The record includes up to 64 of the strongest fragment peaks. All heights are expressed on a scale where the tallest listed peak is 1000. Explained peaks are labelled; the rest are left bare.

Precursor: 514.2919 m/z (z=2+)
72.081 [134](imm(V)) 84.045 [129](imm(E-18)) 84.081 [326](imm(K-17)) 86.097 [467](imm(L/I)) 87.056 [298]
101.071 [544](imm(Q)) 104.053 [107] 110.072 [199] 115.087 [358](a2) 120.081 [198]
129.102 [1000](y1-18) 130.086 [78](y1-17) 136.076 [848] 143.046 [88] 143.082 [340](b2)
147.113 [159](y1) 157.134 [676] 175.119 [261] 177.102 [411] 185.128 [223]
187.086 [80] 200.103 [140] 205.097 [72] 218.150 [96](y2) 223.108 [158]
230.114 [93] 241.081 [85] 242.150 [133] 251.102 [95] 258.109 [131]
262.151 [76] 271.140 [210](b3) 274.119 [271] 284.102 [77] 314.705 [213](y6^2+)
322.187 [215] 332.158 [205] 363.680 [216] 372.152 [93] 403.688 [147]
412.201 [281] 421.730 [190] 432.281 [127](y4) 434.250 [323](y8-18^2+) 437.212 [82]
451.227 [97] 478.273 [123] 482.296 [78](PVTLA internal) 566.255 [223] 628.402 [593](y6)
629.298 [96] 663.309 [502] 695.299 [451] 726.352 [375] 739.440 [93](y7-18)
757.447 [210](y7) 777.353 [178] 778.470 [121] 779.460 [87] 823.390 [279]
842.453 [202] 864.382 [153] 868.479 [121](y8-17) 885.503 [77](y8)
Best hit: AAQEPVTLAK (0.99)
Chemical formula: C45H78N12O15
Monoisotopic mass: 1026.5710 Da
Share of listed intensity explained: 39%
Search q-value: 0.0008
Observed mass: 1026.569 Da

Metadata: The sample was sourced from Paracoccus denitrificans SD1. Sample conditions: material: cells. Proteolysis was carried out with trypsin. The peptide ions were fragmented by HCD; the mass spectrometer was Orbitrap Exploris 480.